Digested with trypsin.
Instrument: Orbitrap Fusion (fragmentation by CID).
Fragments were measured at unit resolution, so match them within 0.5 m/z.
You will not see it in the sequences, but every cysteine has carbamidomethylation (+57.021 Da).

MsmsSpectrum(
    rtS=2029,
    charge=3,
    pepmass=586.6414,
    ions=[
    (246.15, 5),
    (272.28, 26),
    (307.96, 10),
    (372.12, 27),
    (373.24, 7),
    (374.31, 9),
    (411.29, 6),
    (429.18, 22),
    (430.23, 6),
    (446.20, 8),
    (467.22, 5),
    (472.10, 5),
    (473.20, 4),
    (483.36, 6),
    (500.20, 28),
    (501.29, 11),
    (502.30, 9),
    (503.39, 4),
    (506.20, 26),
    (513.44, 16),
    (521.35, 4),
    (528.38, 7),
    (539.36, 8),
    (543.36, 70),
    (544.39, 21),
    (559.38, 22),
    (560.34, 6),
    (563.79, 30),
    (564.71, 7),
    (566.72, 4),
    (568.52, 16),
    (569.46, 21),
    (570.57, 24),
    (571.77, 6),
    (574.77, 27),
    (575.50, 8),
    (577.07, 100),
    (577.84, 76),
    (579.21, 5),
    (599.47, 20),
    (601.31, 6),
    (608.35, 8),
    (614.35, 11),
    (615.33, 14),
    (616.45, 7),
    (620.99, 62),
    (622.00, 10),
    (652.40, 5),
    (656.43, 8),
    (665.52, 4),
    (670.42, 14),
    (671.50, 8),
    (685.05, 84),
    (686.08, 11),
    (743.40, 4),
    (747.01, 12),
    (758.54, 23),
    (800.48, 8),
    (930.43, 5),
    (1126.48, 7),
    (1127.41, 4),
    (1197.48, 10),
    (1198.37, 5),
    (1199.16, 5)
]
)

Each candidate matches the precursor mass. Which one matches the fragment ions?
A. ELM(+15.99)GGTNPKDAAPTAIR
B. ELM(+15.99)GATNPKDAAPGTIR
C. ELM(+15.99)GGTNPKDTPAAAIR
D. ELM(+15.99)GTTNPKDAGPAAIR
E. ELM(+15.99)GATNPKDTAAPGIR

B, ELM(+15.99)GATNPKDAAPGTIR.

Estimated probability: 99%
Fragment matches: 446.20 -> y4, 543.36 -> y5, 272.28 -> y5++, 614.35 -> y6, 307.96 -> y6++, 800.48 -> y8, 513.44 -> y10++, 570.57 -> y11++, 620.99 -> y12++, 656.43 -> y13++, 685.05 -> y14++, 758.54 -> y15++, 506.20 -> y15+++, 608.35 -> b12++, 601.31 -> b6-H2O, 528.38 -> b10-H2O++, 1126.48 -> b11-H2O, 563.79 -> b11-H2O++, 1197.48 -> b12-H2O, 599.47 -> b12-H2O++, 372.12 -> b3-H2O or y3-NH3, 429.18 -> b4-H2O or y4-NH3, 500.20 -> b5-H2O or y15-H2O+++, 544.39 -> y5 isotope, 1127.41 -> b11-H2O isotope, 1198.37 -> b12-H2O isotope